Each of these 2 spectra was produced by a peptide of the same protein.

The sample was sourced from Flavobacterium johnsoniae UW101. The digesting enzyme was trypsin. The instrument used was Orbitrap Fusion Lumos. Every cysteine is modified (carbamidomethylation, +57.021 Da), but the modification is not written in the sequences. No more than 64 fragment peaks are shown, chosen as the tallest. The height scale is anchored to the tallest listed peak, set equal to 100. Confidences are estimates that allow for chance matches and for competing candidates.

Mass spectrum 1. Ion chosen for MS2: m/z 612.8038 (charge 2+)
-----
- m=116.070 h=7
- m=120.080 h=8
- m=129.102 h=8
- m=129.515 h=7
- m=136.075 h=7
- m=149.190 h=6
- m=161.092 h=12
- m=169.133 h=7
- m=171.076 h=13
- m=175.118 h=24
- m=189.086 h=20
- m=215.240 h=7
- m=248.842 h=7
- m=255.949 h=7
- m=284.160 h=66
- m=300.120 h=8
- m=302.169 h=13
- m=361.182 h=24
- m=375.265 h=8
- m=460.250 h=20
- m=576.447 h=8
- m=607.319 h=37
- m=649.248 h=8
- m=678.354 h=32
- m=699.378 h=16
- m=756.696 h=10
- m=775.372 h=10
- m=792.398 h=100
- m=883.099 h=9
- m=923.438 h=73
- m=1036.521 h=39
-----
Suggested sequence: STLMNAFVGER
P(correct): 0.99
Alternative assignments: n/a
Peak labels: y7 = 792.398, y8 = 923.438, b3-H2O = 284.160, y9 = 1036.521, y5 = 607.319, y6 = 678.354, y3 = 361.182, y1 = 175.118, b2 = 189.086, y4 = 460.250, b2-H2O = 171.076, b3 = 302.169, a2 = 161.092, y7-NH3 = 775.372, imm F = 120.080

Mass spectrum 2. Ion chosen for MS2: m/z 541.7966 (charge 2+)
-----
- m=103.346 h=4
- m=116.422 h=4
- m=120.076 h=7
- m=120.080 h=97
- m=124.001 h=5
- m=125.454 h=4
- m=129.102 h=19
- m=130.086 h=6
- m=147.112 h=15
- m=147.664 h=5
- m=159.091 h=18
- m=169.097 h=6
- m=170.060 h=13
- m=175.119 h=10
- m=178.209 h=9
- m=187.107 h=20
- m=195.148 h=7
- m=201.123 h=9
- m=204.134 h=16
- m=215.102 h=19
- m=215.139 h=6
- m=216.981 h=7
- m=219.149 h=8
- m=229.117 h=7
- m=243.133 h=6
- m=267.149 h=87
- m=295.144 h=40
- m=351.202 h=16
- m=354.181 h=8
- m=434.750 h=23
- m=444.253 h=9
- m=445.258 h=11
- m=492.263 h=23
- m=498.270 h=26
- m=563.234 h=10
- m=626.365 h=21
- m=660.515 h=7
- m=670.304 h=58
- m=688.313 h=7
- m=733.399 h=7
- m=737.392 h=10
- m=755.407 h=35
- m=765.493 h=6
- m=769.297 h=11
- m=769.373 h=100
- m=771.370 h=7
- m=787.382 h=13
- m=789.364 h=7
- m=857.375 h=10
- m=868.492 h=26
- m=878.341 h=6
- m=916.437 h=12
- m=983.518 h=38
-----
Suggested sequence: VDLEKFFGK
P(correct): 0.99
Alternative assignments: n/a
Peak labels: imm F = 120.080, int(FF-CO) = 267.149, int(FF) = 295.144, y8 = 983.518, y6 = 755.407, y4 = 498.270, y7 = 868.492, y8 2+ = 492.263, y7 2+ = 434.750, y5 = 626.365, a2 = 187.107, y1-H2O = 129.102, b2 = 215.102, y3 = 351.202, y2 = 204.134, y1 = 147.112, y6-H2O = 737.392, int(DL-CO) = 201.123, int(DL) = 229.117, int(LE-CO) = 215.139, int(LE) = 243.133, y1-NH3 = 130.086

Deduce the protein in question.
GTPase Era (era, A5FIQ9).

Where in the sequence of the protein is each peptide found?
STLMNAFVGER (21-31), VDLEKFFGK (259-267).

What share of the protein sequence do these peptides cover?
20 of 295 residues covered (7%).